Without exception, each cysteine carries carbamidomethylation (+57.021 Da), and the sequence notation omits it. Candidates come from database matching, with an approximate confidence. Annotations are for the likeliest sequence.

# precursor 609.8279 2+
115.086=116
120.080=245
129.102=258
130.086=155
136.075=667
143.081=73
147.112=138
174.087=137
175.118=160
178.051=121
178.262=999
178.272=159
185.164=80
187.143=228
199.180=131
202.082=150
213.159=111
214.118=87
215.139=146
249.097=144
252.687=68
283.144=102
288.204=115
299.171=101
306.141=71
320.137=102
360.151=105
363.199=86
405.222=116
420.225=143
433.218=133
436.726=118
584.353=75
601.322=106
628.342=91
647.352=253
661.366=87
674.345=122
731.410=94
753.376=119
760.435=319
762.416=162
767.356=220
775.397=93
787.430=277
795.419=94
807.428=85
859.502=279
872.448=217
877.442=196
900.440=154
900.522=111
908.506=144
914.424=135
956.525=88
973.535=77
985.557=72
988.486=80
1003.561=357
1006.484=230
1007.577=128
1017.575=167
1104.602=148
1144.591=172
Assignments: y1 147.112 | y3 420.225 | y5 647.352 | y6 760.435 | y7 859.502 | y9 1017.575 | y10 1104.602 | b2 202.082 | b4 360.151 | y1-H2O 129.102 | y1-NH3 130.086 | a2 174.087
Proposed peptide: NSGTVILNLCK (secure, 99%)
Modifications: only the fixed ones; Molecular formula: C51H91N15O17S; Calculated mass: 1217.6438 Da; Matched intensity: 21%; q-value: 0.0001; Source protein: Copine-4 (CPNE4, A0A096N0N0); Position in protein: 297-307; Order not shown by the fragments: G3-T4, L7-N8, L9-C10

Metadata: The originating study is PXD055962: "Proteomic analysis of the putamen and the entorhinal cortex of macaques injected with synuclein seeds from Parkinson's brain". Experimental condition: organism: Papio (baboon). Digestion enzyme: trypsin. Note that the data were acquired on Orbitrap Fusion Lumos with HCD fragmentation.